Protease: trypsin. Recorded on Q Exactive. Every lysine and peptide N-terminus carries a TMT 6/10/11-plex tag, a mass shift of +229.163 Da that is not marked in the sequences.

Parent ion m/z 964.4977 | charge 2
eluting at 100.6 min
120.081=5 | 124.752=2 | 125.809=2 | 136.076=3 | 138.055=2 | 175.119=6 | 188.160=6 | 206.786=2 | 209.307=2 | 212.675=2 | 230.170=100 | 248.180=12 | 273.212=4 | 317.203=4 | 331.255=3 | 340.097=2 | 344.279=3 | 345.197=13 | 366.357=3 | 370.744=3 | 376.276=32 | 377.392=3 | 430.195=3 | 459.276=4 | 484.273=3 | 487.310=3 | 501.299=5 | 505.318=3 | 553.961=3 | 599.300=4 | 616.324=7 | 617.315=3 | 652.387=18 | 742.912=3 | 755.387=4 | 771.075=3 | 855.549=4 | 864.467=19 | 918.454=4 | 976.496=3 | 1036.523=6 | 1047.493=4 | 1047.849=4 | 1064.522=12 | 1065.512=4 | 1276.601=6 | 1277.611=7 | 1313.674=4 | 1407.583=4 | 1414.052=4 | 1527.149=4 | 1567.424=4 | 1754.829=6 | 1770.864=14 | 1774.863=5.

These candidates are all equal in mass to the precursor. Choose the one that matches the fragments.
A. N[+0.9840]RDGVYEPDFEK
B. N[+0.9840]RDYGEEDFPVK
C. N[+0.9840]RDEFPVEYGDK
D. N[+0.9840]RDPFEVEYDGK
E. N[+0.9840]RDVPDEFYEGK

A, peptide N[+0.9840]RDGVYEPDFEK.

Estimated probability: 99%
What each peak is: whole tag at 230.170; y1 at 376.276; y5 at 864.467; y3 at 652.387; b1 at 345.197; b7 at 1064.522; b9 13C at 1277.611; b3 at 616.324; a7 at 1036.523; b9 at 1276.601; b2 at 501.299; imm. F at 120.081; b5-NH3 at 755.387; a1 at 317.203; b3-NH3 at 599.300; b6-NH3 at 918.454; b7-NH3 at 1047.493; y2-H2O at 487.310; y2 at 505.318; b2-NH3 at 484.273; imm. Y at 136.076